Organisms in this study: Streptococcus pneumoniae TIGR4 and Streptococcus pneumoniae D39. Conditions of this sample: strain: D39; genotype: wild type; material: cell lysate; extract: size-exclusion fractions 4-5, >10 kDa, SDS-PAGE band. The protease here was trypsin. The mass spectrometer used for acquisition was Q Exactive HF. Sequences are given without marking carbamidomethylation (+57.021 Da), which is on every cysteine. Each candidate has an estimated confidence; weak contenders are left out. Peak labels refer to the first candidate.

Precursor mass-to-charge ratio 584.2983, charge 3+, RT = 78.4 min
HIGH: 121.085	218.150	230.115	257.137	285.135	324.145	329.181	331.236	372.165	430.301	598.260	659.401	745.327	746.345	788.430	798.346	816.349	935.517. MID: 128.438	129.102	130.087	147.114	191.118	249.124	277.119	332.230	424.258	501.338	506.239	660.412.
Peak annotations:
ion	m/z
b2	285.135
b5	598.260
y7	659.401
y3	331.236
b6	745.327
y2	218.150
b3	372.165
a2	257.137
y4	430.301
y9	935.517
internal SAAV	329.181
b7-H2O	798.346
y1-H2O	129.102
internal EF-CO	249.124
internal EF	277.119
y1	147.114
y5	501.338
y1-NH3	130.087
Proposed peptide: HFSPEFAFESAAVLAK
Match confidence: 99%
Modified residues: none | Chemical formula: C83H119N19O23 | Calculated monoisotopic mass: 1749.8726 Da | Precursor error: +0.3 ppm | Intensity explained: 67% | Cleavages seen: 11 of 15 | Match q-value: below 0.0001 | Residues the ladder does not order: H1-F2, P4-E5, F8-E9, S10-A11